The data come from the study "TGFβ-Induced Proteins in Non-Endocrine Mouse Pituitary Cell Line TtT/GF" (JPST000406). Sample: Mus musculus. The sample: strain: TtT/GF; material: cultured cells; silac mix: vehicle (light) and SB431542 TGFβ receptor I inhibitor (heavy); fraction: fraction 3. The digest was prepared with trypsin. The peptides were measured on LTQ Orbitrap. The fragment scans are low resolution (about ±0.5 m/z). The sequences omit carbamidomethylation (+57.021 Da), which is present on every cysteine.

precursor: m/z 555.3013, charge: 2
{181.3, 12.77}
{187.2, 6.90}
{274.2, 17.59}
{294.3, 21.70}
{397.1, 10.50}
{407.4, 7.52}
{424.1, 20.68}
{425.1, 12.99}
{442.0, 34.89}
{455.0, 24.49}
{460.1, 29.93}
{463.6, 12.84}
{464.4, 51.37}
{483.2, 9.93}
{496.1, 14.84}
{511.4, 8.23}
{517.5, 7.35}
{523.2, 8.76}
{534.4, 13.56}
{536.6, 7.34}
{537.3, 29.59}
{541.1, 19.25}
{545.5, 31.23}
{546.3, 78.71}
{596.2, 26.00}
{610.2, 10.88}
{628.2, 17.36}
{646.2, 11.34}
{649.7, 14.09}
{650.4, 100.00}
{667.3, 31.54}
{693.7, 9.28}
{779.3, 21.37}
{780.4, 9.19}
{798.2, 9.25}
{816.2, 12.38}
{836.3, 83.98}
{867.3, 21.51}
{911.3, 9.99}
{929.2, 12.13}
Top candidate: SGEGEVSGLLR(+6.02)
Match confidence: 99%
Next best: -
Mods: a heavy SILAC label on R11
Formula: C39[13C]6H78N14O18
Calculated mass: 1108.5820 Da
Precursor error: +5.5 ppm
Matched intensity: 61%
Bond coverage: 8 of 10
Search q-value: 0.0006
Protein's organism: Mus musculus
Precursor neutral mass: 1108.588 Da
Peaks accounted for:
- 181.3: y(1)
- 294.3: y(2)
- 407.4: y(3)
- 464.4: y(4)
- 650.4: y(6)
- 779.3: y(7)
- 836.3: y(8)
- 483.2: y(9)++
- 274.2: b(3)
- 460.1: b(5)
- 646.2: b(7)
- 816.2: b(9)
- 442.0: b(5)-H2O
- 541.1: b(6)-H2O
- 628.2: b(7)-H2O
- 798.2: b(9)-H2O
- 546.3: parent-H2O++
- 780.4: y(7) isotope